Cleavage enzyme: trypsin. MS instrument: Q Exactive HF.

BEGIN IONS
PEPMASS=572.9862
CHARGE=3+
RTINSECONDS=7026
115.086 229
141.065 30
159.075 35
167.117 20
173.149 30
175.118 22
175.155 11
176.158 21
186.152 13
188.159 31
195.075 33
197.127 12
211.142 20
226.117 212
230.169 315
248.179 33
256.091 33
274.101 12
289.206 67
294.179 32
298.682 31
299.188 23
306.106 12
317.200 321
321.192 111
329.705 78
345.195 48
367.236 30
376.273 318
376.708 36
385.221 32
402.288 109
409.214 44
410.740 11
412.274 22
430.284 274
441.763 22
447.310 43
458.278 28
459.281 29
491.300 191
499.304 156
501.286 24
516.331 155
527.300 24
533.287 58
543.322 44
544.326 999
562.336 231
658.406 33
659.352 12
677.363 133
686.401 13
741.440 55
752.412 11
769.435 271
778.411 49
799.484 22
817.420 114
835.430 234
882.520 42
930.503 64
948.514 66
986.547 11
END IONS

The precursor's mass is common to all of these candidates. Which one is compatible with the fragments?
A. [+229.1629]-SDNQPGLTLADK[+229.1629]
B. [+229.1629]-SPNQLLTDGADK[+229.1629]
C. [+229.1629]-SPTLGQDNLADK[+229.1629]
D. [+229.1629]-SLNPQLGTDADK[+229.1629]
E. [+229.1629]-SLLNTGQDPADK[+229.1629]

Answer: D ([+229.1629]-SLNPQLGTDADK[+229.1629]). Matches (b and y ions) = 4 for A, 8 for B, 4 for C, 12 for D and 5 for E.

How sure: 0.99
Fragment annotation:
141.07,internal GT-H2O
159.08,internal GT
226.12,internal PQ
230.17,cleaved tag
256.09,internal GTD-H2O
274.10,internal GTD
289.21,a1
317.20,b1
376.27,y1
402.29,a2
409.21,y6-H2O++
412.27,b2-H2O
430.28,b2
491.30,y2
516.33,a3
527.30,b3-NH3
544.33,b3
562.34,y3
659.35,y4-H2O
677.36,y4
741.44,a5
752.41,b5-NH3
769.44,b5
778.41,y5
817.42,y6-H2O
835.43,y6
882.52,b6
930.50,y7-H2O
948.51,y7